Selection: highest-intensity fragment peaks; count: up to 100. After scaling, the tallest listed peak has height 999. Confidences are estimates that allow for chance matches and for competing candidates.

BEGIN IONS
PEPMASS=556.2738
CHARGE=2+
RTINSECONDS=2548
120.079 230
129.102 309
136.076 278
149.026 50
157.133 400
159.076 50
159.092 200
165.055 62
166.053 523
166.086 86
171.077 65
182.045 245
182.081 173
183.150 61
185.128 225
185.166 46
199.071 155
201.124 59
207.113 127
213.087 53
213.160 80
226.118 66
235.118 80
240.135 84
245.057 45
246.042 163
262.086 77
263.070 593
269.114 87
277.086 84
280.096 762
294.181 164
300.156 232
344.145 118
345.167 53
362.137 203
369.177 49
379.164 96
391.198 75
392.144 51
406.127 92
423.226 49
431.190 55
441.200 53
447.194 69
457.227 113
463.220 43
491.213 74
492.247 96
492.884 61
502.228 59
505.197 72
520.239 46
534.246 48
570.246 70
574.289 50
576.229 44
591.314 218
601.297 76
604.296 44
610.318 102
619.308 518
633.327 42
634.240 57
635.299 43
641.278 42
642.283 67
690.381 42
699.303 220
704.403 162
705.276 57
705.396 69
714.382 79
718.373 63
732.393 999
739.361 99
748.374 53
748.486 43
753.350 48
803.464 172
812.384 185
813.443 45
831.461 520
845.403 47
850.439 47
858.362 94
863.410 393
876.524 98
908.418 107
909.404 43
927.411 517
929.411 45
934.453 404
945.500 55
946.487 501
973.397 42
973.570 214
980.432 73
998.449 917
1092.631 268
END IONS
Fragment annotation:
166.086,y1 +F
294.181,y2 +K
423.226,y3 +E
699.303,y5 +M(ox)E
812.384,y6 +L
927.411,y7 +D
998.449,y8 +A
185.128,b2 +IA
300.156,b3 +D
635.299,y5-CH4SO
863.410,y7-CH4SO
909.404,y7-H2O
934.453,y8-CH4SO
980.432,y8-H2O
491.213,y8-NH3++
157.133,a2
406.127,int. M(ox)EE
447.194,int. ADLM(ox)
505.197,int. DLM(ox)E
120.079,imm F
First choice: IADLM(ox)EEKF (99%)
Modified residues: oxidation on M5
Calculated mass: 1110.5267 Da
Precursor mass error: +5.7 ppm
Cleavages seen: 7 of 8
Order not shown by the fragments: M5-E6

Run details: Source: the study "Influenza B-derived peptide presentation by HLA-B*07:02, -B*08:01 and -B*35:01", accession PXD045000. Sample from Homo sapiens. Sample details: strain: C1R.B*35:01; material: B-lymphoblastoid cells; genotype: transfected with HLA-B*35:01; treatment: uninfected; extract: HLA class I peptides immunopurified with W6/32 antibody; fraction: pool 4. Undigested sample; no protease applied. MS instrument: Q Exactive.